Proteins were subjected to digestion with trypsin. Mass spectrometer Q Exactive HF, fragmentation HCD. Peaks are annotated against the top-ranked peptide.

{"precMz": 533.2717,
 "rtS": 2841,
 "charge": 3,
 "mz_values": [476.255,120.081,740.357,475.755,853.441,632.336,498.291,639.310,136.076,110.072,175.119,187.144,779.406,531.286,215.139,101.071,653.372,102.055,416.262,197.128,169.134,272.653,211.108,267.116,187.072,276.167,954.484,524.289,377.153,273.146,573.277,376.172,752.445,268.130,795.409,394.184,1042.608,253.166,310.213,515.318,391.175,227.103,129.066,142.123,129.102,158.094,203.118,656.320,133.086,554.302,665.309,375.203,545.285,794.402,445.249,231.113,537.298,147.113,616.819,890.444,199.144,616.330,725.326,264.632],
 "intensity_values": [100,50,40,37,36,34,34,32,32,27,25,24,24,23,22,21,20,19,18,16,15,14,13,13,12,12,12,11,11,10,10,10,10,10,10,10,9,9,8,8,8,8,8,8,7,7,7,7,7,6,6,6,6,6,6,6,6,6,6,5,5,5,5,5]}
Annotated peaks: 101.071 [a1]; 110.072 [immonium H]; 120.081 [immonium F]; 158.094 [y1-NH3]; 175.119 [y1]; 376.172 [b3-H2O]; 377.153 [b3-NH3]; 394.184 [b3]; 416.262 [y3]; 531.286 [y4]; 545.285 [y9-H2O²⁺]; 573.277 [b5-NH3]; 632.336 [y5]; 779.406 [y6]; 890.444 [y7-NH3]
Possible identities:
* QQHPVTQFTDQLR (confidence 0.99)
Precursor error: -4.7 ppm
Explained intensity: 28%
Cleavages seen: 6 of 12